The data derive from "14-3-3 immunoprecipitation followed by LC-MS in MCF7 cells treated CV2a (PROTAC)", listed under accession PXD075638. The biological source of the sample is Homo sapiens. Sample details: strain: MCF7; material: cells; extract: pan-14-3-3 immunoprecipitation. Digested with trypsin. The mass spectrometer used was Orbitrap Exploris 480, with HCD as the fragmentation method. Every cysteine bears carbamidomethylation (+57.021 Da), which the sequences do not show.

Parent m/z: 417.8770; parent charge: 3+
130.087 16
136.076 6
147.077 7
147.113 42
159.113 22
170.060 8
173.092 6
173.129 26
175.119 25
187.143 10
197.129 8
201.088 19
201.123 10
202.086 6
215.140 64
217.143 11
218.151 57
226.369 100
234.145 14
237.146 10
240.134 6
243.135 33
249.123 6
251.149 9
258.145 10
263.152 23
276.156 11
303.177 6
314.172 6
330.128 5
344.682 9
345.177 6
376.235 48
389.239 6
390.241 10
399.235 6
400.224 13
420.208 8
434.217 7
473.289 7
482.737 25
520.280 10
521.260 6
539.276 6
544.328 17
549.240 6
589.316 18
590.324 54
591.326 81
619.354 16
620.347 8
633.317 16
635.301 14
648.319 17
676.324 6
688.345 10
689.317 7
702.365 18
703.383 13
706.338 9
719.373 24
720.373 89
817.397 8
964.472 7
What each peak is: 147.077 = a2 | 175.119 = y1 | 303.177 = y2 | 344.682 = y5^2 | 400.224 = y3 | 482.737 = y7^2 | 539.276 = y8^2 | 688.345 = y5 | 817.397 = y6 | 964.472 = y7
Rank 1: SSIFECKPQR (confidence 90%)
Mods: only the fixed ones
Precursor error: +1.1 ppm
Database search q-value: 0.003
Protein match: TBC1 domain family member 1 (TBC1D1, Q86TI0)
Taxon: Homo sapiens
Neutral mass: 1250.609 Da
Termini: one end was not made by the enzyme